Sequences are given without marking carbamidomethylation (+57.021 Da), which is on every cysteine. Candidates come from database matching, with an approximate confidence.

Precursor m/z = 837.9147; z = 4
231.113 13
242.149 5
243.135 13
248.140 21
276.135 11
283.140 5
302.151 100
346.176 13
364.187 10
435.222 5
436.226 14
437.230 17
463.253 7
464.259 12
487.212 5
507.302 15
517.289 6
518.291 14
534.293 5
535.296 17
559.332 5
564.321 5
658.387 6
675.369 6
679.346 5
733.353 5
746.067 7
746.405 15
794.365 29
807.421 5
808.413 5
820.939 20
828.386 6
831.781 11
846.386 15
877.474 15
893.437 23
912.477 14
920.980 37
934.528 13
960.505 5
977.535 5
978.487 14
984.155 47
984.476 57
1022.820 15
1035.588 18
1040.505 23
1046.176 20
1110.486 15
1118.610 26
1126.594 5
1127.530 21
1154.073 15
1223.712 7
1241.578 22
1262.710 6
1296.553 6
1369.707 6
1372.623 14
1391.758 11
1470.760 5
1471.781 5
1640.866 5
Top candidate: VLADPSDDTKGFFDPNTHENLTYLQLLER (tentative) / VLADPSDDTKGFFDPNTHENLTYLQ(deam)LLQR (doubtful) / VLADPSDDTKGFFDPNTHENLTYLQLLQ(deam)R (doubtful)
Neutral mass: 3347.630 Da
Ion assignments for the leading candidate:
518.29 → y8(2+)
658.39 → y5
794.37 → b15-H2O(2+)
912.48 → y15-NH3(2+)
920.98 → y15(2+)
934.53 → y7
978.49 → y16(2+)
984.16 → y25(3+)
1035.59 → y8
1046.18 → y27(3+)
1154.07 → y19(2+)
1262.71 → y10
1391.76 → y11

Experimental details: The sample was prepared from Homo sapiens. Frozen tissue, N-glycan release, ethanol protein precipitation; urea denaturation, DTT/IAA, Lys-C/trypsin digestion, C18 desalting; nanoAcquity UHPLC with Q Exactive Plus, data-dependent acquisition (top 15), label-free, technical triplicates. Sample conditions: material: lung tissue; clinical group: adjacent non-malignant lung tissue; method: nanoLC-MS/MS, Q Exactive Plus, data-dependent, label-free. Proteolysis was carried out with trypsin. MS/MS fragmentation: HCD.